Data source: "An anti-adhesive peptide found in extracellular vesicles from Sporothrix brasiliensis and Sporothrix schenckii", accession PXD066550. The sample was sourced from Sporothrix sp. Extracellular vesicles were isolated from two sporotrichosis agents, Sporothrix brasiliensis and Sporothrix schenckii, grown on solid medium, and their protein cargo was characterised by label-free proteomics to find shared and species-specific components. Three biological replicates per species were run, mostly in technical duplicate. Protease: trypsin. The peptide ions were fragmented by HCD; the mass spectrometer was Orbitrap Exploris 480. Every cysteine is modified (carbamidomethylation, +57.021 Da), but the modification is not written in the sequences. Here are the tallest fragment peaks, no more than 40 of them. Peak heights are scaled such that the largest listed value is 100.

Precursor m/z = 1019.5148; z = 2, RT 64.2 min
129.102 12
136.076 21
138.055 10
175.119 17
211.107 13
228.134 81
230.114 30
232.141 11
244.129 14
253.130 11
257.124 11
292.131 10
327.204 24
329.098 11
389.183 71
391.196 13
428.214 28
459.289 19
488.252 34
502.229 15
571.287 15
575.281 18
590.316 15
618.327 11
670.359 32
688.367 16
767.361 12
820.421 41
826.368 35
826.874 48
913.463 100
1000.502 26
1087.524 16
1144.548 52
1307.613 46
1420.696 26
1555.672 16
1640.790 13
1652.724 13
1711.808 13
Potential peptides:
1) VQVAGYLYGSSPPETDQVK, probability 99%
Molecular formula: C91H140N22O31 | Calculated monoisotopic mass: 2037.0055 Da | Share of listed intensity explained: 48% | Bonds covered: 10 of 18 | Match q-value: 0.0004
Explained peaks: y1-H2O at 129.102, imm Y at 136.076, b2-NH3 at 211.107, b2 at 228.134, internal AGY at 292.131, b3 at 327.204, internal VAGY at 391.196, y5 at 590.316, b6 at 618.327, y8 at 913.463, y9 at 1000.502, y10 at 1087.524, y11 at 1144.548, y12 at 1307.613, y13 at 1420.696, y15 at 1640.790, y16 at 1711.808